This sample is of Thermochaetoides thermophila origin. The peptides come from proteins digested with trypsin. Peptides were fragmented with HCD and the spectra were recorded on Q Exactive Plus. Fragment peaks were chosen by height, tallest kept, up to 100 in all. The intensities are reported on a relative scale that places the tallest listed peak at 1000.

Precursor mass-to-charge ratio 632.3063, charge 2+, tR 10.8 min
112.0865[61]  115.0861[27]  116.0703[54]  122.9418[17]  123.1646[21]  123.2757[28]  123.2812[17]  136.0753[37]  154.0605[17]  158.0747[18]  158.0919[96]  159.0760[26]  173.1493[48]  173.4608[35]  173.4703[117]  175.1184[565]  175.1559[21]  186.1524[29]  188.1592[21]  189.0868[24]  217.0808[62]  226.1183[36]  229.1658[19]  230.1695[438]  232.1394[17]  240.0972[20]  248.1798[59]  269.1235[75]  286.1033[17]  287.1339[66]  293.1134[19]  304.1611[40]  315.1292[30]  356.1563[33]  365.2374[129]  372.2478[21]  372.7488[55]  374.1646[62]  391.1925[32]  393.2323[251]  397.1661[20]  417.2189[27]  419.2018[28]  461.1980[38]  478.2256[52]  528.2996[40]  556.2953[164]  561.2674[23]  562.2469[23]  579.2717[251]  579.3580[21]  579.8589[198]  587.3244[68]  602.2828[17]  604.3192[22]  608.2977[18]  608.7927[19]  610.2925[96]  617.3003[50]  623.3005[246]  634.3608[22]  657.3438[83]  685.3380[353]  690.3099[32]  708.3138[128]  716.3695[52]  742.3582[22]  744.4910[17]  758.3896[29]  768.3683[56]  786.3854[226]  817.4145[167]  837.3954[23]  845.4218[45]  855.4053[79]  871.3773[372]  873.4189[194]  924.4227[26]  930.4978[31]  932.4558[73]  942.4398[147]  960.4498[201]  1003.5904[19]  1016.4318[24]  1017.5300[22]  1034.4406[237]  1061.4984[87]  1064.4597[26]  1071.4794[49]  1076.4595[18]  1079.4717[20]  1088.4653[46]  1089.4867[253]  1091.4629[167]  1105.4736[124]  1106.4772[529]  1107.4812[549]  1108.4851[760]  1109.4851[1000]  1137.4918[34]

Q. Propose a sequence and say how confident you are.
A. [TMT6plex]-YYETSSER
Confidence in the match: very high, 99%

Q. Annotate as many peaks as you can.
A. {"175.1184": "y1", "230.1695": "intact tag", "871.3773": "y7", "685.3380": "b3", "1089.4867": "b7", "579.2717": "y5", "393.2323": "b1", "623.3005": "p-H2O(2+)", "786.3854": "b4", "960.4498": "b6", "873.4189": "b5", "556.2953": "b2", "942.4398": "b6-H2O", "365.2374": "a1", "708.3138": "y6", "158.0919": "y1-NH3", "1061.4984": "a7", "657.3438": "a3", "855.4053": "b5-H2O", "932.4558": "a6", "287.1339": "y2-NH3", "217.0808": "int SE", "374.1646": "y3-NH3", "112.0865": "immonium R-NH3", "768.3683": "b4-H2O", "478.2256": "y4", "1071.4794": "b7-H2O", "845.4218": "a5", "304.1611": "y2", "528.2996": "a2", "461.1980": "y4-NH3", "136.0753": "immonium Y", "690.3099": "y6-H2O", "391.1925": "y3", "758.3896": "a4", "189.0868": "int TS", "562.2469": "y5-NH3", "293.1134": "int YE"}